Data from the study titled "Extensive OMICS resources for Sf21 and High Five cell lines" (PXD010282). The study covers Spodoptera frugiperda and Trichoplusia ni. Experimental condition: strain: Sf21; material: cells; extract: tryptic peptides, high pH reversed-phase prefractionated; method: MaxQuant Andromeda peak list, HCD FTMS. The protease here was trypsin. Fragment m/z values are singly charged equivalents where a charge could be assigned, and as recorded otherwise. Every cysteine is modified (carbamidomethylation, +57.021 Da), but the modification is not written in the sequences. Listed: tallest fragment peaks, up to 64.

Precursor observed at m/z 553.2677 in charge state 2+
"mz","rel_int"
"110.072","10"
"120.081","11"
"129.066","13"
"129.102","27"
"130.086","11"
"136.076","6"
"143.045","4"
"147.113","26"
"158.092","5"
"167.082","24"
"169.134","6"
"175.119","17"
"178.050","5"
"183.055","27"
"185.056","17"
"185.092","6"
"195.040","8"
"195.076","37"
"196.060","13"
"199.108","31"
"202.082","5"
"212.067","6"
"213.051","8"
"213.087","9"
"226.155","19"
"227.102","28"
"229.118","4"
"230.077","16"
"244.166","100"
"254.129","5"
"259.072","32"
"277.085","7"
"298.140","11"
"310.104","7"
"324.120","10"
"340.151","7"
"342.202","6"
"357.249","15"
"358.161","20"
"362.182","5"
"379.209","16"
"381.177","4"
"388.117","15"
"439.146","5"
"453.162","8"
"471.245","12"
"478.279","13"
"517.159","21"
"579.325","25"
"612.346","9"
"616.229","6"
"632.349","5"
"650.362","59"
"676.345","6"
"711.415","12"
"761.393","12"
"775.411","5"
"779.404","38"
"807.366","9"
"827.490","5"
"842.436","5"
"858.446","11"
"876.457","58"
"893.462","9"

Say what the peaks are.
175.119 y1+, 379.209 y3+, 478.279 y4+, 579.325 y5+, 650.362 y6+, 779.404 y7+, 876.457 y8+, 230.077 b2+, 158.092 y1-NH3+, 362.182 y3-NH3+, 632.349 y6-H2O+, 761.393 y7-H2O+, 858.446 y8-H2O+, 212.067 b2-H2O+, 213.051 b2-NH3+, 310.104 b3-NH3+, 439.146 b4-NH3+, 202.082 a2+, 298.140 internal PEA, 120.081 imm(F)

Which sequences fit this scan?
DNPEATVGFR
P(correct): 99%
Alternatives: n/a

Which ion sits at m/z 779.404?
The identity of the m/z 779.404 peak is y7+: the last 7 residues (EATVGFR), charge 1+.

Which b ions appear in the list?
b2.

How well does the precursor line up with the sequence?
The error is +0.8 ppm relative to the theoretical m/z of 553.2673.